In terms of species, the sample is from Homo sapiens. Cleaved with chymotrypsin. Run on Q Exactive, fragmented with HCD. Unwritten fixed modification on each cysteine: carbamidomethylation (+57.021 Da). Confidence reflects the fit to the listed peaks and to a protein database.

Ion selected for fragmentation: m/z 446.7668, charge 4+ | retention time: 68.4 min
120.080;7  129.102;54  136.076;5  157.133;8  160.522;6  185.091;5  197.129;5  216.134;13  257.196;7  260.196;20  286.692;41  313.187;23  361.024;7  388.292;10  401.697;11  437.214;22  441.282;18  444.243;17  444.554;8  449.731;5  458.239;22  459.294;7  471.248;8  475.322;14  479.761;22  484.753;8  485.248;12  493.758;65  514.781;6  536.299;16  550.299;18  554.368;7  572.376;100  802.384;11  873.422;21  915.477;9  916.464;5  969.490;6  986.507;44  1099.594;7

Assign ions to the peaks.
260.20 [y2+ +KL]; 388.29 [y3+ +K]; 475.32 [y4+ +S]; 572.38 [y5+ +P]; 286.69 [y5++]; 802.38 [b6+]; 401.70 [b6++]; 915.48 [b7+ +I]; 458.24 [b7++]; 986.51 [b8+ +A]; 493.76 [b8++]; 1099.59 [b9+ +I]; 550.30 [b9++]; 554.37 [y5-H2O+]; 449.73 [b7-NH3++]; 969.49 [b8-NH3+]; 484.75 [b8-H2O++]; 485.25 [b8-NH3++]; 185.09 [int(PS)]; 216.13 [int(SK)]; 257.20 [int(KK)]; 313.19 [int(PSK)]; 441.28 [int(PSKK)]

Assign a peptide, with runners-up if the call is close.
- KRVCEEIAIIPSKKL	99%

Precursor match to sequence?
m/z (calc) = 446.7670; error = -0.5 ppm.